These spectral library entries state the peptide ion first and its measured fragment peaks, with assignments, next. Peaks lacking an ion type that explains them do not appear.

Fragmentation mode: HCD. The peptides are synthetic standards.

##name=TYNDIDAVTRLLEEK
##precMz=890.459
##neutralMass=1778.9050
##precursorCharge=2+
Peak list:
mz=129.102 | int=20 | ion=y1-H2O
mz=136.076 | int=27 | ion=imm(Y)
mz=147.113 | int=22 | ion=y1
mz=201.123 | int=23 | ion=int. VT
mz=229.118 | int=27 | ion=int. DI
mz=237.123 | int=100 | ion=a2
mz=258.144 | int=31 | ion=y2-H2O
mz=265.118 | int=30 | ion=b2
mz=276.156 | int=19 | ion=y2
mz=387.187 | int=23 | ion=y3-H2O
mz=494.186 | int=43 | ion=b4
mz=643.867 | int=20 | ion=y11^2
mz=758.403 | int=43 | ion=y13^2
mz=881.948 | int=26 | ion=parent-NH3^2
mz=888.514 | int=27 | ion=y7
mz=987.583 | int=19 | ion=y8
mz=1058.617 | int=56 | ion=y9
mz=1131.525 | int=24 | ion=b10-H2O
mz=1132.518 | int=27 | ion=b10-NH3
mz=1173.651 | int=87 | ion=y10
mz=1286.721 | int=30 | ion=y11
mz=1401.744 | int=16 | ion=y12
mz=1504.767 | int=17 | ion=b13
mz=1515.806 | int=28 | ion=y13
How sure: confident

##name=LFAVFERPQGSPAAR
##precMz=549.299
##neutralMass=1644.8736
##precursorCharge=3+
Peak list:
mz=120.081 | int=14 | ion=imm(F)
mz=175.119 | int=3 | ion=y1
mz=191.118 | int=1 | ion=int. FA-CO
mz=219.113 | int=2 | ion=int. FA
mz=233.165 | int=26 | ion=a2
mz=261.160 | int=17 | ion=b2
mz=318.181 | int=1 | ion=int. FAV
mz=332.197 | int=8 | ion=b3
mz=470.260 | int=4 | ion=y9^2
mz=534.781 | int=6 | ion=y10^2
mz=599.803 | int=1 | ion=y11-NH3^2
mz=608.315 | int=40 | ion=y11^2
mz=657.849 | int=31 | ion=y12^2
mz=684.361 | int=1 | ion=y13-H2O^2
mz=684.860 | int=1 | ion=y13-NH3^2
mz=693.368 | int=100 | ion=y13^2
mz=766.902 | int=16 | ion=y14^2
mz=783.411 | int=5 | ion=y8
How sure: confident

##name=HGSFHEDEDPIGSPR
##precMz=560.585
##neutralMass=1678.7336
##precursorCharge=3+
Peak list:
mz=110.071 | int=41 | ion=imm(H)
mz=195.088 | int=7 | ion=b2
mz=245.077 | int=3 | ion=int. ED
mz=255.145 | int=6 | ion=y2-NH3
mz=272.172 | int=4 | ion=y2
mz=283.627 | int=25 | ion=b5^2
mz=313.685 | int=25 | ion=y6^2
mz=348.148 | int=21 | ion=b6^2
mz=359.204 | int=3 | ion=y3
mz=396.657 | int=3 | ion=b7-H2O^2
mz=401.194 | int=5 | ion=a4
mz=405.662 | int=49 | ion=b7^2
mz=411.178 | int=4 | ion=b4-H2O
mz=416.225 | int=49 | ion=y4
mz=429.188 | int=17 | ion=b4
mz=470.183 | int=20 | ion=b8^2
mz=518.692 | int=18 | ion=b9-H2O^2
mz=527.697 | int=89 | ion=b9^2
mz=529.310 | int=19 | ion=y5
mz=538.252 | int=6 | ion=a5
mz=554.582 | int=12 | ion=parent-H2O^3
mz=566.247 | int=14 | ion=b5
mz=576.223 | int=12 | ion=b10^2
mz=608.357 | int=4 | ion=y6-H2O
mz=609.341 | int=3 | ion=y6-NH3
mz=626.364 | int=100 | ion=y6
mz=695.287 | int=3 | ion=b6
mz=741.390 | int=11 | ion=y7
mz=771.846 | int=8 | ion=y14^2
mz=870.433 | int=7 | ion=y8
mz=985.460 | int=10 | ion=y9
mz=1054.387 | int=13 | ion=b9
mz=1114.503 | int=6 | ion=y10
How sure: confident

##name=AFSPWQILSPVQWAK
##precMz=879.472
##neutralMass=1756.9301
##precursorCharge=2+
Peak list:
mz=120.081 | int=11 | ion=imm(F)
mz=147.113 | int=13 | ion=y1
mz=159.092 | int=29 | ion=imm(W)
mz=185.092 | int=12 | ion=int. SP
mz=191.118 | int=24 | ion=a2
mz=218.150 | int=17 | ion=y2
mz=219.113 | int=26 | ion=b2
mz=256.144 | int=40 | ion=int. PW-CO
mz=284.139 | int=63 | ion=int. PW
mz=306.144 | int=11 | ion=b3
mz=315.145 | int=23 | ion=int. WQ
mz=325.187 | int=20 | ion=int. PVQ
mz=371.170 | int=12 | ion=int. SPW
mz=404.229 | int=39 | ion=y3
mz=412.197 | int=95 | ion=int. PWQ
mz=499.229 | int=25 | ion=int. SPWQ
mz=515.262 | int=13 | ion=y4-NH3
mz=525.283 | int=34 | ion=int. PWQI
mz=532.287 | int=25 | ion=y4
mz=711.384 | int=11 | ion=y6-NH3
mz=717.335 | int=9 | ion=b6
mz=725.398 | int=11 | ion=int. PWQILS
mz=726.904 | int=16 | ion=y12^2
mz=727.406 | int=17 | ion=y12^2 13C
mz=728.409 | int=84 | ion=y6
mz=815.441 | int=93 | ion=y7
mz=928.525 | int=100 | ion=y8
mz=1041.609 | int=64 | ion=y9
mz=1152.644 | int=24 | ion=y10-NH3
mz=1169.668 | int=39 | ion=y10
mz=1355.750 | int=11 | ion=y11
mz=1356.747 | int=12 | ion=y11 13C
mz=1452.807 | int=9 | ion=y12
How sure: confident